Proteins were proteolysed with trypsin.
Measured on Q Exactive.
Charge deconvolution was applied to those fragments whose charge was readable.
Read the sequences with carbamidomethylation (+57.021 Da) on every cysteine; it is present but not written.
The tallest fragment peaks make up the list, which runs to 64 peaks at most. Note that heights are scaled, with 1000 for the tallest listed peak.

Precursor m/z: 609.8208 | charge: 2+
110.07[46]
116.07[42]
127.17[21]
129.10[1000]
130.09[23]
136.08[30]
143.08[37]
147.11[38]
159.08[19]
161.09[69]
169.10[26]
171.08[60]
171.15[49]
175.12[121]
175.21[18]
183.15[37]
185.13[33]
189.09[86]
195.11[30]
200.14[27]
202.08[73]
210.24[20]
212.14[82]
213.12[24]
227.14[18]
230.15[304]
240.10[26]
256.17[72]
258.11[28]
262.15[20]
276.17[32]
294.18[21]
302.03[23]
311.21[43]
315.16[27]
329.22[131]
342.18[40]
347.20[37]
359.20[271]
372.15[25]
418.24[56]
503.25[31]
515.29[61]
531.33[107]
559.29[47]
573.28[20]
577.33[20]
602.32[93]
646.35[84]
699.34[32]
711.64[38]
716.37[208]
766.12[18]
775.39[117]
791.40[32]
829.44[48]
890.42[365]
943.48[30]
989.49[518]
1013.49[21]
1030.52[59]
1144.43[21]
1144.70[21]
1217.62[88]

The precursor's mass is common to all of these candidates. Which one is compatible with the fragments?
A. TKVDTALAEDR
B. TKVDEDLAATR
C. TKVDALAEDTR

B fits best.

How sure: 0.99
Ion assignments: 175.12 (y1) | 276.17 (y2) | 347.20 (y3) | 418.24 (y4) | 531.33 (y5) | 646.35 (y6) | 775.39 (y7) | 890.42 (y8) | 989.49 (y9) | 559.29 (y10++) | 230.15 (b2) | 329.22 (b3) | 943.48 (b9) | 315.16 (y6-NH3++) | 212.14 (b2-H2O) | 213.12 (b2-NH3) | 311.21 (b3-H2O) | 143.08 (AA internal) | 185.13 (LA internal) | 256.17 (LAA internal)